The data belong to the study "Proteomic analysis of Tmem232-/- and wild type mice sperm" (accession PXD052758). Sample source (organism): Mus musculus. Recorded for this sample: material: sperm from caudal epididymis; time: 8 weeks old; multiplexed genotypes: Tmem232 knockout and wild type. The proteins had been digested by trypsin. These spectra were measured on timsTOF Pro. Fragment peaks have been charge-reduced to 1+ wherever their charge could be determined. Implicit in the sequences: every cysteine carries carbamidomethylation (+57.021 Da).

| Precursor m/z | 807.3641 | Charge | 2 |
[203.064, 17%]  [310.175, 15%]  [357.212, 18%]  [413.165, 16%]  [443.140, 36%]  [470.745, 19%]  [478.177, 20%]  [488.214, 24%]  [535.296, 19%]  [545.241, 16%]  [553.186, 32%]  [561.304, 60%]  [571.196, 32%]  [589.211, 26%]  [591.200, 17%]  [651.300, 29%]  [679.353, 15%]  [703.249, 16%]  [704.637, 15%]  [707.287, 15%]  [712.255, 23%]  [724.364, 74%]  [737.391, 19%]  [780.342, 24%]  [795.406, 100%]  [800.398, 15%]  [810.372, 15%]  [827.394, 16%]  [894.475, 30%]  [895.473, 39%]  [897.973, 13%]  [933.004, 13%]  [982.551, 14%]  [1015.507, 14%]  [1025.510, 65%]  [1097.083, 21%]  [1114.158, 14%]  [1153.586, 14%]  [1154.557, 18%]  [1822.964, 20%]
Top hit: ESDEQMVAYWEVK
Match confidence: high
Mods: none
Share of listed intensity explained: 45%
Protein: Phosphatidylcholine transfer protein (Pctp, P53808)
Taxon: Mus musculus
Precursor neutral mass: 1612.714 Da
Order not fixed by the main ion series: E1-E4, W10-K13
Annotated peaks:
- y4, 561.304
- y5, 724.364
- y6, 795.406
- y7, 894.475
- y8, 1025.510
- y9, 1153.586
- b5, 589.211
- y3-H2O, 357.212
- b4-H2O, 443.140
- b5-H2O, 571.196